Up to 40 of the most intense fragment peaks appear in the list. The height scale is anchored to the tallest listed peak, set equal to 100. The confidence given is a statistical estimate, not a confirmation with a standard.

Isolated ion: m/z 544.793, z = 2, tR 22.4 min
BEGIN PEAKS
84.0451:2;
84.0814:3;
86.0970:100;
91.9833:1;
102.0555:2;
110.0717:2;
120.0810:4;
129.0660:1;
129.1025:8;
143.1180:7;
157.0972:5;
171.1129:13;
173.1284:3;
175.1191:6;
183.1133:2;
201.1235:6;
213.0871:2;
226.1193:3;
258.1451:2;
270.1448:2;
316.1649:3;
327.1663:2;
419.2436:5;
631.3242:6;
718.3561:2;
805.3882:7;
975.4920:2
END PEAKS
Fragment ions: {"imm(L/I)": 86.10, "a2": 143.12, "b2": 171.11, "int LS-CO": 173.13, "y1": 175.12, "int LS-H2O": 183.11, "int LS": 201.12, "int PD": 213.09, "int GLS": 258.15, "y5(2+)": 316.16, "y3": 419.24, "y5": 631.32, "y6": 718.36, "y7": 805.39, "y9": 975.49}
Putative IDs:
1. IGLSSPDMIR (99%)
Formula: C46H81N13O15S | Taxon: Vibrio anguillarum | Stretches of unproven order: P6-D7, M8-I9

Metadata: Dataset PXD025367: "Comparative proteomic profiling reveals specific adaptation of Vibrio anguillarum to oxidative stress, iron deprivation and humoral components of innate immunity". In terms of species, the sample is from Vibrio anguillarum. Digestion was done with trypsin. Acquisition details: instrument Q Exactive, fragmentation HCD.